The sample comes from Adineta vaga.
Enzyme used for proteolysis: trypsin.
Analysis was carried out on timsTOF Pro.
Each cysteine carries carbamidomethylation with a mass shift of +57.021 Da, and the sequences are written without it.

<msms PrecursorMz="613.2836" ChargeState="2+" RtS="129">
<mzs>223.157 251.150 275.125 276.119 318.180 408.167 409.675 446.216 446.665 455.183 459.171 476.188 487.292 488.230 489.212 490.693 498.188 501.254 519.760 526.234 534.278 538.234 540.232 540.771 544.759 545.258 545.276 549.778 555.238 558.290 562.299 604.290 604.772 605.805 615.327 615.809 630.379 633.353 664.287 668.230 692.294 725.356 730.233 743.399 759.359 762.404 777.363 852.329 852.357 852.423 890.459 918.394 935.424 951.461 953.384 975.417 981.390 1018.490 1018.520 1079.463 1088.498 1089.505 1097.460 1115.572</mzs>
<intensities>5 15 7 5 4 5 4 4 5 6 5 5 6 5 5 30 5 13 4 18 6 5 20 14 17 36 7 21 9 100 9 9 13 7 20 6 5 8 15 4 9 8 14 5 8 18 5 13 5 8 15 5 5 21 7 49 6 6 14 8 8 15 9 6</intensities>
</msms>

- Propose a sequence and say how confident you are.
  HLGSCHCGAVK
Conf.: 99%
Next best: none found

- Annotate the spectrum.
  [(534.278, "y5"), (918.394, "y8"), (975.417, "y9"), (1088.498, "y10"), (544.759, "y10(2+)"), (251.150, "b2"), (555.238, "b5"), (692.294, "b6"), (852.329, "b7"), (455.183, "b8(2+)"), (490.693, "b9(2+)"), (1079.463, "b10"), (540.232, "b10(2+)"), (223.157, "a2"), (604.772, "p-NH3(2+)")]

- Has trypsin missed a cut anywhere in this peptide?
  Zero.

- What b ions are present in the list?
  b2, b5, b6, b7, b8, b9 and b10.